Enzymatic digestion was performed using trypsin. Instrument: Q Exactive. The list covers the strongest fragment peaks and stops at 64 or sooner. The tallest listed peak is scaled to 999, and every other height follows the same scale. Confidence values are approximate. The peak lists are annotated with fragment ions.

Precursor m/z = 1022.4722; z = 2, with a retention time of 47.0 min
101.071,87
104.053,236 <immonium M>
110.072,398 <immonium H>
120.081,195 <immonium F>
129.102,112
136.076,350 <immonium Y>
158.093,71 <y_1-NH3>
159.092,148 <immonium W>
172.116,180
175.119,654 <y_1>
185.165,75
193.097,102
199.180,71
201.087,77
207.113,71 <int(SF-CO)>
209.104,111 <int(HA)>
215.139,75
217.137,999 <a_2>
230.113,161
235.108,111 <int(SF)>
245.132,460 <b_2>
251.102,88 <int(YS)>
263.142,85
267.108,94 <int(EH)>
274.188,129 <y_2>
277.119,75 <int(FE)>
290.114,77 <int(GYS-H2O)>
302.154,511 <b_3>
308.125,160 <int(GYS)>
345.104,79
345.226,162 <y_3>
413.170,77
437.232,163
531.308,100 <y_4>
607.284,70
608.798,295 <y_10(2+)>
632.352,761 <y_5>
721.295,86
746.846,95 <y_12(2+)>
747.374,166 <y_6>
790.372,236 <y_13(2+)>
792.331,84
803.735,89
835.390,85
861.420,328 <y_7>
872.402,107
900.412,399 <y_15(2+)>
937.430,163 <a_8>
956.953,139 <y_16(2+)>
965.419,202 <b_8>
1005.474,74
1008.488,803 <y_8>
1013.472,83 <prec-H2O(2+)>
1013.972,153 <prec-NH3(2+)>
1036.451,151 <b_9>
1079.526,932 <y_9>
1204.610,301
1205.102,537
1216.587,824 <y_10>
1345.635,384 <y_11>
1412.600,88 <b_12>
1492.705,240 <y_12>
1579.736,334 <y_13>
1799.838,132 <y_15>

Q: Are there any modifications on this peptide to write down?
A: Modifications to report: none.

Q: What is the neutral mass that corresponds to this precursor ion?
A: 2042.930 Da = 2 × (m/z − 1.00728).

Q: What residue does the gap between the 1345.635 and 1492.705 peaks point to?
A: The residue matching the gap of 147.070 is phenylalanine (F), residue mass 147.068.

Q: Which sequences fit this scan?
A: {"MIGYSFEHAFNDTWAVR": "99%"}

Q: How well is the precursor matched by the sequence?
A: Expected m/z 1022.4727; deviation -0.5 ppm.